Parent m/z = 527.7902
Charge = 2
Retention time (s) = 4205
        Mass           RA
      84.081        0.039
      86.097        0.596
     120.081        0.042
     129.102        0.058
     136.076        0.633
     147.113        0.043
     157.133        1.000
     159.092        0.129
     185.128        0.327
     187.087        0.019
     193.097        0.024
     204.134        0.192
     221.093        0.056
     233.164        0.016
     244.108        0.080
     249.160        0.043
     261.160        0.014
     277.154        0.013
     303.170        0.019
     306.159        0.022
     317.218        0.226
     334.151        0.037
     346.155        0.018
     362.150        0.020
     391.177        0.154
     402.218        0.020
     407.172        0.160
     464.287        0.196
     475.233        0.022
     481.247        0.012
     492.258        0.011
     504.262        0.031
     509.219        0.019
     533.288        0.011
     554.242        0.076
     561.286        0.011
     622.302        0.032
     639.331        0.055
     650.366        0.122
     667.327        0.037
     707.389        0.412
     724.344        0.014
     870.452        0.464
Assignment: ALYGWFLGK
Estimated confidence: high
Mods: none; Elemental formula: C54H75N11O11; Monoisotopic mass: 1053.5648 Da; Share of listed intensity explained: 93%; Bond coverage: 7 of 8; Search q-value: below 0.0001; Protein match: Tetratricopeptide repeat protein 1 (SMACR_08103, A0A8S8ZQF8); Position in protein: 683-691
Matched peaks:
a2: 157.133
imm. Y: 136.076
imm. L/I: 86.097
y7: 870.452
y6: 707.389
b2: 185.128
y3: 317.218
y4: 464.287
y2: 204.134
int(YGW): 407.172
int(GWF): 391.177
imm. W: 159.092
y5: 650.366
int(GW): 244.108
int(YGWF): 554.242
y1-H2O: 129.102
int(YG): 221.093
int(LY-CO): 249.160
y1: 147.113
imm. F: 120.081
imm. K-NH3: 84.081
int(GWFL): 504.262
int(YG-CO): 193.097
int(FL-CO): 233.164
int(FL): 261.160
int(LY): 277.154

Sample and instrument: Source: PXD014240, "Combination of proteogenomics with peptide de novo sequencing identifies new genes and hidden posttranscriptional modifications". Origin (species): Sordaria macrospora. Recorded for this sample: strain: R19027 (wild type); genotype: wild type; genome: PRJNA391581; material: mycelium; time: 7 days; medium: BMM liquid medium; method: trypsin digestion, pH 8. The digesting enzyme was trypsin.